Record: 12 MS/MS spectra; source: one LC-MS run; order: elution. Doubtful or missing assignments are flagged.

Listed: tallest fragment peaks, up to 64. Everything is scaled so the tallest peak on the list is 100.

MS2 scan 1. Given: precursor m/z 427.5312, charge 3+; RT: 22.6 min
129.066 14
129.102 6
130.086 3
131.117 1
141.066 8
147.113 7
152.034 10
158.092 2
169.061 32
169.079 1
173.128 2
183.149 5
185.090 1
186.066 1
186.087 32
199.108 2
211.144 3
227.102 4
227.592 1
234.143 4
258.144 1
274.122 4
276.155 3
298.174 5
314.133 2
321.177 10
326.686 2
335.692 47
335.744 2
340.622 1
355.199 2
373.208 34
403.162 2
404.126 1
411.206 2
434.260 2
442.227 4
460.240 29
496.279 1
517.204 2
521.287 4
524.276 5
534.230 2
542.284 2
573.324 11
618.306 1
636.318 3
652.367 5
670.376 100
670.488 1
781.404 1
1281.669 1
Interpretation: IC(cam)ENQDSISSK
Estimated probability: 90%
Competing matches: none
Precursor error: +0.3 ppm
Share of listed intensity explained: 11%
Species: Homo sapiens
Fragment annotation:
129.10: y1-H2O
130.09: y1-NH3
147.11: y1
234.14: y2
274.12: b2
321.18: y3
403.16: b3
434.26: y4
517.20: b4
521.29: y5
618.31: y6-H2O
636.32: y6

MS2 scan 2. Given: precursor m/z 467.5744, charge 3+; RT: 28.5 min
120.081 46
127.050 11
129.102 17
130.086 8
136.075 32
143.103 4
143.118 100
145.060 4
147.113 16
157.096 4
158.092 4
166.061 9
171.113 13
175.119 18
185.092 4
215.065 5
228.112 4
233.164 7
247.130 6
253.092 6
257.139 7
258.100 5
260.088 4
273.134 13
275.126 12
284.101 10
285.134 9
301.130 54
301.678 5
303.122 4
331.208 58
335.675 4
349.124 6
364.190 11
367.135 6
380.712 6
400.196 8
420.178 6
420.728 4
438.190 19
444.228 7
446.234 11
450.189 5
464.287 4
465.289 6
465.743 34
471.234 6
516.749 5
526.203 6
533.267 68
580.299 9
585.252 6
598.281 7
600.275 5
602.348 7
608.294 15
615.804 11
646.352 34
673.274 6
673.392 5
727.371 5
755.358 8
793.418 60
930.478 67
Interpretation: AVYHHFISDGVR
Estimated probability: 99%
Competing matches: none
Precursor error: +1.2 ppm
Share of listed intensity explained: 78%
Species: Homo sapiens
Fragment annotation:
120.08: imm F
129.10: int(GV-CO)
136.08: imm Y
143.12: a2
157.10: int(GV)
158.09: y1-NH3
171.11: b2
175.12: y1
247.13: int(HH-CO)
257.14: int(HF-CO)
260.09: int(SDG)
273.13: int(YH-CO)
275.13: int(HH)
285.13: int(HF)
301.13: int(YH)
331.21: y3
400.20: int(VYH)
438.19: int(YHH)
446.23: y4
465.74: y8++
471.23: b4
533.27: y5
580.30: a5
585.25: int(YHHF)
608.29: b5
615.80: y10++
646.35: y6
727.37: a6
755.36: b6
793.42: y7
930.48: y8

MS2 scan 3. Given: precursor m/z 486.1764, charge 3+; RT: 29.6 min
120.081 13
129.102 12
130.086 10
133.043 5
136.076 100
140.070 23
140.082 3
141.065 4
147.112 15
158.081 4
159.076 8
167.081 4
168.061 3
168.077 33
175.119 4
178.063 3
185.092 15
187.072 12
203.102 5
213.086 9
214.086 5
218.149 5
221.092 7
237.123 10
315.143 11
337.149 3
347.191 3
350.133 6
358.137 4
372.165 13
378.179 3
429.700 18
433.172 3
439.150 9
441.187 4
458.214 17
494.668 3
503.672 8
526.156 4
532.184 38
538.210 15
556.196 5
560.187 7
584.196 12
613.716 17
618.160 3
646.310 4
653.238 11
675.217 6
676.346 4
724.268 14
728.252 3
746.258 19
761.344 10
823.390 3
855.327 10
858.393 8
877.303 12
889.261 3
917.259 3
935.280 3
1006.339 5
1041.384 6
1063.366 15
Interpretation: ETYGEMADC(cam)C(cam)AK, carrying a sodium ion in place of a proton (+21.982 Da) at an undetermined site
Estimated probability: 90%
Competing matches: none
Species: Homo sapiens
Fragment annotation:
129.10: y1-H2O
130.09: y1-NH3
133.04: imm C(cam)
136.08: imm Y
147.11: y1
159.08: int(GE-CO)
187.07: int(GE)
203.10: a2
213.09: b2-H2O
218.15: y2
221.09: int(YG)
350.13: int(YGE)
378.18: y3
433.17: b4-H2O
439.15: y7++
494.67: y8-H2O++
503.67: y8++
532.18: y9++
538.21: y4
613.72: y10++
675.22: y5
728.25: y6-H2O
746.26: y6
877.30: y7
1006.34: y8
1063.37: y9

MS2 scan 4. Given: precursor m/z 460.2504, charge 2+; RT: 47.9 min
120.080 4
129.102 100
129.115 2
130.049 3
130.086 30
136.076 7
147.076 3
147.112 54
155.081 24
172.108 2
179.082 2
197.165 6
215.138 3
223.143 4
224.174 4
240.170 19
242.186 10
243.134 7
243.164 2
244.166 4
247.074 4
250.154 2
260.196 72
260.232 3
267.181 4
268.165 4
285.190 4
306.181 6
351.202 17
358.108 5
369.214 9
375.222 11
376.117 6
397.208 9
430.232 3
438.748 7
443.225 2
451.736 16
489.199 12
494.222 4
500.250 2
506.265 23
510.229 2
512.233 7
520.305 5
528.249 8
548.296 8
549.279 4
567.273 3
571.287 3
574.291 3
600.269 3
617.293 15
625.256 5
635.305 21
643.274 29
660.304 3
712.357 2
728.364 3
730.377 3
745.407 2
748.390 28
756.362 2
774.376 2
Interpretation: (carb)-KLEMDLK
Estimated probability: 90%
Competing matches: none
Precursor error: +1.9 ppm
Share of listed intensity explained: 72%
Species: Homo sapiens
Fragment annotation:
129.10: y1-H2O
130.09: y1-NH3
147.11: y1
172.11: b1
215.14: int(LE-CO)
242.19: y2-H2O
243.13: int(LE)
247.07: int(MD)
260.20: y2
267.18: b2-H2O
268.17: b2-NH3
285.19: b2
358.11: int(EMD-H2O)
375.22: y3
376.12: int(EMD)
397.21: b3-NH3
451.74: prec-NH3++
489.20: int(LEMD)
506.27: y4
528.25: b4-NH3
617.29: y5-H2O
635.31: y5
643.27: b5-NH3
660.30: b5
730.38: y6-H2O
748.39: y6
756.36: b6-NH3

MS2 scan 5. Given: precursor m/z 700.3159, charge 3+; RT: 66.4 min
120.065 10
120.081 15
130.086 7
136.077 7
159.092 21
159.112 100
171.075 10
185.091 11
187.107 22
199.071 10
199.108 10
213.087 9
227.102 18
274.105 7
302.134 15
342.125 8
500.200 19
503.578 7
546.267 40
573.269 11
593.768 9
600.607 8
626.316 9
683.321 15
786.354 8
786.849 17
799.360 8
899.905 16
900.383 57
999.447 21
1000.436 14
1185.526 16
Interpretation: SVDPETGDLWVGC(cam)HPNGMK
Estimated probability: 90%
Competing matches: none
Precursor error: +0.5 ppm
Share of listed intensity explained: 70%
Species: Homo sapiens
Fragment annotation:
130.09: y1-NH3
159.09: imm W
159.11: a2
185.09: int(DP-CO)
187.11: b2
199.11: int(PE-CO)
213.09: int(DP)
227.10: int(PE)
302.13: b3
500.20: int(PETGD)
546.27: y5
683.32: y6
786.35: y14++
900.38: y8
999.45: y9
1185.53: y10

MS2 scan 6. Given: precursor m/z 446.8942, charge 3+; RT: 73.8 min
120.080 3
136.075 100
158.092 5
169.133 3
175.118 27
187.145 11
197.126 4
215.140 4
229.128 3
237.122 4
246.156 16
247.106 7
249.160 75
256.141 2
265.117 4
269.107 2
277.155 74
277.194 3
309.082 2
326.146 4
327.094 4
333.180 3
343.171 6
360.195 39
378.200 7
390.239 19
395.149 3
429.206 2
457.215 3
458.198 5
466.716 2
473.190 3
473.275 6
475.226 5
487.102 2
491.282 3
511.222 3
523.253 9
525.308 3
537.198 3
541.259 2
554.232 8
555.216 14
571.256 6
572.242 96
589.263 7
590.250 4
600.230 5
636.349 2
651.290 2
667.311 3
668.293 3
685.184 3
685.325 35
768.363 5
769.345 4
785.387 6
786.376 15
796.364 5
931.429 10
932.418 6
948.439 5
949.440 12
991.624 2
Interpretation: IYLYTLN(-nh3)DNAR
Estimated probability: 55%
Competing matches: IYLYTLNDN(-nh3)AR - 20%
Too few site-determining ions to place the modification firmly.
Fragment annotation, taking the likeliest candidate:
136.08: imm Y
158.09: y1-NH3
175.12: y1
187.15: int(TL-CO)
197.13: int(TL-H2O)
215.14: int(TL)
229.13: y2-NH3
237.12: int(YT-CO)
246.16: y2
247.11: int(YT-H2O)
249.16: a2
265.12: int(YT)
277.16: b2
327.09: int(N(-nh3)DN)
343.17: y6++
360.20: y3
378.20: int(LYT)
390.24: b3
457.22: y4-H2O
458.20: y4-NH3
475.23: y4
523.25: y9-NH3++
554.23: y5-H2O
555.22: y5-NH3
572.24: y5
667.31: y6-H2O
685.33: y6
768.36: y7-H2O
769.35: y7-NH3
786.38: y7
931.43: y8-H2O
932.42: y8-NH3
949.44: y8

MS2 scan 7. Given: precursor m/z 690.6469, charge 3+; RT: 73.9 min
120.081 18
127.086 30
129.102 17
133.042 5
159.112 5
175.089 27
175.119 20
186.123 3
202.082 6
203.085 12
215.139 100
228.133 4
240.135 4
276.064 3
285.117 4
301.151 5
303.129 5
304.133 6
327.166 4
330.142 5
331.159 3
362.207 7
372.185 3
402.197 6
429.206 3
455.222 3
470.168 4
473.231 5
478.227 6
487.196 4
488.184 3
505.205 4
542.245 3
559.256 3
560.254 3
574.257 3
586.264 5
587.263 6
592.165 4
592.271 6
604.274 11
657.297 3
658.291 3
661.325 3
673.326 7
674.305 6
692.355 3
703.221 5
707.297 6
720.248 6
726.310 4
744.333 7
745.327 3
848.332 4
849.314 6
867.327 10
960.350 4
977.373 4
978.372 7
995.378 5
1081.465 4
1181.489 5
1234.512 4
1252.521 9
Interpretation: AMTSNVASVQC(cam)DNSDKFPV
Estimated probability: 90%
Competing matches: none
Precursor error: -0.3 ppm
Share of listed intensity explained: 54%
Species: Homo sapiens
Fragment annotation:
120.08: imm F
133.04: imm C(cam)
175.09: a2
202.08: int(SN)
203.09: b2
215.14: y2
228.13: int(VQ)
276.06: int(C(cam)D)
285.12: int(TSN-H2O)
301.15: int(SNV)
303.13: int(TSN)
304.13: b3
331.16: int(SDK)
362.21: y3
372.19: int(SNVA)
402.20: int(TSNV)
478.23: int(SDKF)
487.20: b5-H2O
488.18: b5-NH3
505.21: b5
586.26: b6-H2O
604.27: b6
657.30: b7-H2O
658.29: b7-NH3
692.36: y6
744.33: b8-H2O
745.33: b8-NH3
1081.47: y9

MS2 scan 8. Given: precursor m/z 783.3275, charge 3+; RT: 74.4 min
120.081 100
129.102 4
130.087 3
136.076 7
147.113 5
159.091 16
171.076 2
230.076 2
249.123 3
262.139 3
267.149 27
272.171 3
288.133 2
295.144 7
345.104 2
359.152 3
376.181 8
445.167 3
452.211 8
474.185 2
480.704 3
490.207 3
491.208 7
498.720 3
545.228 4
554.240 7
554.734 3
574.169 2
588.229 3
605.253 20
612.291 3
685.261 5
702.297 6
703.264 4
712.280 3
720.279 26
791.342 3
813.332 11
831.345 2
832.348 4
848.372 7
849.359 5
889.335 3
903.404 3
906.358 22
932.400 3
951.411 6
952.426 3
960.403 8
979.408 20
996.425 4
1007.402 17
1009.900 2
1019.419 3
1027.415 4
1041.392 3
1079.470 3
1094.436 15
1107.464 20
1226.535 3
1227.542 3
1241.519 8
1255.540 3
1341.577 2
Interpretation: FFTSH(cam)NGMQFSTWDNDNDK
Estimated probability: 70%
Competing matches: none
Fragment annotation:
120.08: imm F
129.10: y1-H2O
130.09: y1-NH3
147.11: y1
159.09: imm W
230.08: int(DN)
249.12: int(FT)
262.14: y2
267.15: a2
288.13: int(TW)
295.14: b2
345.10: int(DND)
359.15: y3-NH3
376.18: y3
445.17: y7-NH3++
474.19: y4-NH3
490.21: b8++
491.21: y4
545.23: b9-H2O++
554.24: b9++
588.23: y5-NH3
605.25: y5
720.28: y6
791.34: b6
831.35: b7-NH3
848.37: b7
889.34: y7-NH3
906.36: y7
951.41: a8
979.41: b8
1007.40: y8
1027.42: y17++
1079.47: a9
1094.44: y9
1107.46: b9
1241.52: y10
1341.58: b11

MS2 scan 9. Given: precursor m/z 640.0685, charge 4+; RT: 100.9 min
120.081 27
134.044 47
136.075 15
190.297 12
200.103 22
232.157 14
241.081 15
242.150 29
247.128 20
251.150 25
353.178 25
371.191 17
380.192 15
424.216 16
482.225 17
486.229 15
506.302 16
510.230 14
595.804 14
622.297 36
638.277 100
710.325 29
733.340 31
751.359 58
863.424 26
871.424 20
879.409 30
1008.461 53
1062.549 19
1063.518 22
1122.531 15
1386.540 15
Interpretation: LHEEEIQELQAQIQEQHVQID
Estimated probability: 90%
Competing matches: none
Precursor error: -0.3 ppm
Share of listed intensity explained: 50%
Species: Homo sapiens
Fragment annotation:
134.04: y1
200.10: int(QA)
242.15: int(IQ)
247.13: y2
251.15: b2
353.18: int(EIQ-H2O)
371.19: int(EIQ)
380.19: b3
638.28: b5
751.36: b6
1008.46: b8

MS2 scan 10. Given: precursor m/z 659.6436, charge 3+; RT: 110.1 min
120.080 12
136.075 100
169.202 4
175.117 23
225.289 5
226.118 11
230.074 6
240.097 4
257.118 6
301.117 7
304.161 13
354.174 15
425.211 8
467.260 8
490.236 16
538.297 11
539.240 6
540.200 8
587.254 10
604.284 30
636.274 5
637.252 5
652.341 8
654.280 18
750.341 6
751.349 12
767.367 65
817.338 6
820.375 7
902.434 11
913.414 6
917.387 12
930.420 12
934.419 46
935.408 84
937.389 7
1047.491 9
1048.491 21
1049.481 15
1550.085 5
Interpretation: LPQQANDYLNS(-h2o)FNWER
Estimated probability: 90%
Competing matches: none
Precursor error: -4.4 ppm
Share of listed intensity explained: 72%
Species: Homo sapiens
Fragment annotation:
120.08: imm F
136.08: imm Y
175.12: y1
226.12: int(PQ)
230.07: int(ND)
304.16: y2
354.17: int(PQQ)
425.21: int(PQQA)
467.26: b4
490.24: y3
538.30: b5
587.25: y4-NH3
604.28: y4
652.34: b6
654.28: int(PQQAND)
750.34: b7-NH3
751.35: y5
767.37: b7
820.38: y6
902.43: a8
913.41: b8-NH3
917.39: y7-NH3
930.42: b8
934.42: y7
1047.49: y8

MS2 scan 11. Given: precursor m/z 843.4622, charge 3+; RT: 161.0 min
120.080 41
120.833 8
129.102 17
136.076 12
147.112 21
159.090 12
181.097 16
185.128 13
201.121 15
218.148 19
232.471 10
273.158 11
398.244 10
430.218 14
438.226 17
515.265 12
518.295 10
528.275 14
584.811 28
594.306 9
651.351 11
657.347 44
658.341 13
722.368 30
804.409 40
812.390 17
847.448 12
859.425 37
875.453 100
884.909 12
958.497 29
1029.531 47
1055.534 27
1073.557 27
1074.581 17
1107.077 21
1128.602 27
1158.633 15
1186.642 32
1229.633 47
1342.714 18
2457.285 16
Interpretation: (carb)-RNPFVFAPTLLTVAVHFEEVAK
Estimated probability: 65%
Competing matches: none
Fragment annotation:
120.08: imm F
129.10: y1-H2O
147.11: y1
201.12: y2-NH3
218.15: y2
430.22: y7++
438.23: b7++
515.27: y9++
528.28: b9-H2O++
584.81: b10-H2O++
657.35: b5
722.37: y6
804.41: b6
847.45: a7
859.43: y7
875.45: b7
958.50: y8
1029.53: y9
1055.53: b9-H2O
1073.56: b9
1128.60: y10
1158.63: a10
1186.64: b10
1229.63: y11
1342.71: y12

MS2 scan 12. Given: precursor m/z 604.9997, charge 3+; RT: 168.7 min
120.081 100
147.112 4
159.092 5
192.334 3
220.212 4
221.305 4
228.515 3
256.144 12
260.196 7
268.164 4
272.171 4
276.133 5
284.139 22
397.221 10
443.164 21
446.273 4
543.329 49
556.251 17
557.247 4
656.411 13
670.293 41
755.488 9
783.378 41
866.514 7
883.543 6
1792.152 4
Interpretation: (carb)-DFHINLFQVLPWLK
Estimated probability: 90%
Competing matches: none
Precursor error: +2.8 ppm
Share of listed intensity explained: 94%
Species: Homo sapiens
Fragment annotation:
120.08: imm F
147.11: y1
159.09: imm W
256.14: int(PW-CO)
260.20: y2
272.17: y4++
276.13: int(FQ)
284.14: int(PW)
397.22: int(LPW)
443.16: b3
446.27: y3
543.33: y4
556.25: b4
656.41: y5
670.29: b5
755.49: y6
783.38: b6
866.51: y7-NH3
883.54: y7

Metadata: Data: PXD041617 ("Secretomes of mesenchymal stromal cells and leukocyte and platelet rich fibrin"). The sample was prepared from Homo sapiens. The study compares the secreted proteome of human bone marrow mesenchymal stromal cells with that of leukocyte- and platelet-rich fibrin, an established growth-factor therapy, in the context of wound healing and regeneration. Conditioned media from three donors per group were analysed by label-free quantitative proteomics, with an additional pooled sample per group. Conditions of this sample: material: L-PRF conditioned medium; extract: conditioned medium, 3 kDa ultrafiltration. The digest was prepared with trypsin. Instrument: LTQ Orbitrap Elite; fragmentation: HCD.